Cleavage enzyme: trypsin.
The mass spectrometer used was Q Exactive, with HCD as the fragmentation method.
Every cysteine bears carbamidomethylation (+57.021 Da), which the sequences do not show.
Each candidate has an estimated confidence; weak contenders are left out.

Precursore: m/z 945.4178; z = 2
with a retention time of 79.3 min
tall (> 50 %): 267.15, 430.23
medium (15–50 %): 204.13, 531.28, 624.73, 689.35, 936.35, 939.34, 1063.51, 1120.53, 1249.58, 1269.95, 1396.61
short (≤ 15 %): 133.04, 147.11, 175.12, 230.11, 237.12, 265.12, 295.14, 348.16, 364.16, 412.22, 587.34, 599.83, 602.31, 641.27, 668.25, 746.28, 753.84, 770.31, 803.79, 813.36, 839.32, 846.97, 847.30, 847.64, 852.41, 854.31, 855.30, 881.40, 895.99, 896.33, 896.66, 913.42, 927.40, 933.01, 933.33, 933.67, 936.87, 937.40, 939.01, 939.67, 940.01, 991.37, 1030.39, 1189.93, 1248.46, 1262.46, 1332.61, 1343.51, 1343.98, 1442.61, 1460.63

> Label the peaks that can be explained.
[(147.11, "y1 +K"), (204.13, "y2 +G"), (430.23, "y4 +PE"), (531.28, "y5 +T"), (602.31, "y6 +A"), (689.35, "y7 +S"), (852.41, "y8 +Y"), (1063.51, "y10 +PN"), (1120.53, "y11 +G"), (1249.58, "y12 +E"), (1396.61, "y13 +M[Oxidation]"), (813.36, "y15²⁺ +TQ"), (265.12, "b2 +YT"), (641.27, "b5 +TQM[Oxidation]"), (770.31, "b6 +E"), (412.22, "y4-H2O"), (1332.61, "y13-CH4SO"), (753.84, "y14-H2O²⁺"), (348.16, "b3-H2O"), (1442.61, "b13-H2O"), (237.12, "a2"), (913.42, "p-CH4SO²⁺"), (230.11, "int TQ")]

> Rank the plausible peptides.
YTTQM[Oxidation]EGPNYSATPEGK
Conf.: confident
Could also be: none in contention

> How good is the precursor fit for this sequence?
Error +3.2 ppm vs. calculated m/z 945.4147.